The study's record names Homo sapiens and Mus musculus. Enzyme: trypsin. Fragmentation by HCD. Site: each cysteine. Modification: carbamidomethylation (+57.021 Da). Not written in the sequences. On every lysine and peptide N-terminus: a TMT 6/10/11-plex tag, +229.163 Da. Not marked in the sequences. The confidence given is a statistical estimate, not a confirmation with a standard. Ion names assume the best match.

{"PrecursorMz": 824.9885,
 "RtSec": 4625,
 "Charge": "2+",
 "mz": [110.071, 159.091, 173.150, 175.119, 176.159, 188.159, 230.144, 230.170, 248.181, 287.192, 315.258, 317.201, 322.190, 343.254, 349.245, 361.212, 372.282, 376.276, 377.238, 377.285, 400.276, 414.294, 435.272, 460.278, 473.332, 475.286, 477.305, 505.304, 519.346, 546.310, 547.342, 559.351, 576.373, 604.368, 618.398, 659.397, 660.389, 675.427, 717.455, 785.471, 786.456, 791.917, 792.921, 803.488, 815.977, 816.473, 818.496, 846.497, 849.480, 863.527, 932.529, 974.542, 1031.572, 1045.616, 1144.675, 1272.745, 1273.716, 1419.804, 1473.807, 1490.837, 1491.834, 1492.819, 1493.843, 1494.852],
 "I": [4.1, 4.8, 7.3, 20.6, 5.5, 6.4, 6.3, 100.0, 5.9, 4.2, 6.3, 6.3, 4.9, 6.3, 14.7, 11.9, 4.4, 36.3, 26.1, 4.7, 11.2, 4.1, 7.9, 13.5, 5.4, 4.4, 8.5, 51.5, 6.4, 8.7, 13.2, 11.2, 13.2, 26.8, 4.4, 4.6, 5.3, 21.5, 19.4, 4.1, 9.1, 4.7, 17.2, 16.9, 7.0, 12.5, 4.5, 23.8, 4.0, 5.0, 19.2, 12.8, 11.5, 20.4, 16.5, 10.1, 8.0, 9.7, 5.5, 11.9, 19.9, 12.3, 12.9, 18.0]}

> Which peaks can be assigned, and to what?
{"y1 +K": 376.276, "y3 +LE": 618.398, "y4 +G": 675.427, "y5 +Q": 803.488, "y6 +E": 932.529, "y7 +L": 1045.616, "y9 +QV": 1272.745, "b1 +F": 377.238, "b2 +Q": 505.304, "b3 +V": 604.368, "b4 +L": 717.455, "b5 +E": 846.497, "b6 +Q": 974.542, "b7 +G": 1031.572, "b8 +L": 1144.675, "b9 +E": 1273.716, "y5-H2O": 785.471, "y5-NH3": 786.456, "a1": 349.245, "a2": 477.305, "a3": 576.373, "a5": 818.496, "precursor-H2O++": 815.977, "precursor-NH3++": 816.473, "intact tag": 230.170}

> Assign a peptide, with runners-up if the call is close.
FQVLEQGLEK
Estimated confidence: 0.99

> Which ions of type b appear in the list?
b1, b2, b3, b4, b5, b6, b7, b8 and b9.

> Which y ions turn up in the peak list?
y1, y3, y4, y5, y6, y7 and y9.

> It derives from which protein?
Olfactomedin-like 1 (Olfml1, Q8BSH2, Mus musculus), residues 39 to 48.

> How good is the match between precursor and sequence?
Error +1.4 ppm vs. calculated m/z 824.9874.